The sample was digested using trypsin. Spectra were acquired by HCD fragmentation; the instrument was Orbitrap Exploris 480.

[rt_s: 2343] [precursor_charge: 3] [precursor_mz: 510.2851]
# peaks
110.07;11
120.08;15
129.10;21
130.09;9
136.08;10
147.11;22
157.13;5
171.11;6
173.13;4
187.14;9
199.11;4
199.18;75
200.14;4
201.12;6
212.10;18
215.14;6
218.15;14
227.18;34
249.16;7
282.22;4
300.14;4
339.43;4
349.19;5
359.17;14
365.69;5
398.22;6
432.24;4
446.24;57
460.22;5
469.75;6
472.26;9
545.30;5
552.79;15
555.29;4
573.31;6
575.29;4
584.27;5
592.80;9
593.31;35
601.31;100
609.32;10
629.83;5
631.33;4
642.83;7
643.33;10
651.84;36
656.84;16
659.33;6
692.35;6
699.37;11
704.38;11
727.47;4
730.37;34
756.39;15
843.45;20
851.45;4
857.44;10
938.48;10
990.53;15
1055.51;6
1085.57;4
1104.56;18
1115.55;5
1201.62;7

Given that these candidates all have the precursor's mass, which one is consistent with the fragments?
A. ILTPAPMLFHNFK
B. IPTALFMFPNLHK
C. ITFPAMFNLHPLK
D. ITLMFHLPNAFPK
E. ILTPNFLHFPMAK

E (ILTPNFLHFPMAK). How many b and y ions match? 8 for A, 1 for B, 2 for C, 4 for D and 15 for E.

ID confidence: confident
Explained peaks:
- y(1) +K, 147.11
- y(2) +A, 218.15
- y(3) +M, 349.19
- y(4) +P, 446.24
- y(5) +F, 593.31
- y(6) +H, 730.37
- y(6) 2+, 365.69
- y(7) +L, 843.45
- y(8) +F, 990.53
- y(9) +N, 1104.56
- y(9) 2+, 552.79
- y(10) +P, 1201.62
- y(10) 2+, 601.31
- y(11) 2+ +T, 651.84
- b(2) +IL, 227.18
- y(1)-H2O, 129.10
- y(1)-NH3, 130.09
- y(2)-H2O, 200.14
- y(2)-NH3, 201.12
- y(10)-NH3 2+, 592.80
- y(11)-H2O 2+, 642.83
- y(11)-NH3 2+, 643.33
- y(12)-H2O 2+, 699.37
- a(2), 199.18
- internal LT-CO, 187.14
- internal PN, 212.10
- internal LT, 215.14
- internal PMA, 300.14
- internal PNF, 359.17
- internal FLH, 398.22
- internal TPNF, 460.22
- internal PNFL, 472.26
- internal PNFLH, 609.32
- internal PNFLHF, 756.39
- imm(H), 110.07
- imm(F), 120.08